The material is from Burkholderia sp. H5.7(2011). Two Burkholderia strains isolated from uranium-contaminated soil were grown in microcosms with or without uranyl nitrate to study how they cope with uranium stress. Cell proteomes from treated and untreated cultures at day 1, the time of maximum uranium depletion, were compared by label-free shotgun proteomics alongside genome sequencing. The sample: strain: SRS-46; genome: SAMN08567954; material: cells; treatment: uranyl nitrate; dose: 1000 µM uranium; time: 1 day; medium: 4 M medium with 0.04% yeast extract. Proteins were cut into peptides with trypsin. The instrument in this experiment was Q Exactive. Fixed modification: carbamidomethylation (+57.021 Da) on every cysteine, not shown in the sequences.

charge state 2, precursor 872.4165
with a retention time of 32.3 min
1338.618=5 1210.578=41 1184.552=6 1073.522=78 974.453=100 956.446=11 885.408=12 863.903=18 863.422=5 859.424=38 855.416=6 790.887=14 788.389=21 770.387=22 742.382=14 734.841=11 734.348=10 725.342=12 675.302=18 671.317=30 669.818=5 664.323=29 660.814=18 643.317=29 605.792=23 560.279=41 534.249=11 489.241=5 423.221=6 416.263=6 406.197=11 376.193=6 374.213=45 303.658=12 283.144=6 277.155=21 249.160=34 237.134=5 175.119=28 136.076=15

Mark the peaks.
136.076 (immonium Y), 175.119 (y1+), 237.134 (int HV), 249.160 (a2+), 277.155 (b2+), 374.213 (y3+), 406.197 (b3+), 489.241 (y4+), 534.249 (b4+), 560.279 (y5+), 605.792 (y11++), 643.317 (a5+), 660.814 (y12-H2O++), 669.818 (y12++), 671.317 (b5+), 675.302 (y6+), 725.342 (y13-H2O++), 734.348 (y13++), 770.387 (b6+), 788.389 (y7+), 790.887 (y14++), 859.424 (y8+), 863.422 (prec-H2O++), 863.903 (prec-NH3++), 885.408 (b7+), 956.446 (b8+), 974.453 (y9+), 1073.522 (y10+), 1184.552 (b10+), 1210.578 (y11+)

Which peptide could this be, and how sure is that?
YLEQHVDALDADAQR (confidence 99%)

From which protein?
Histidine--tRNA ligase (hisS, A0AAW3MQ16, Burkholderia ubonensis), residues 190 to 204.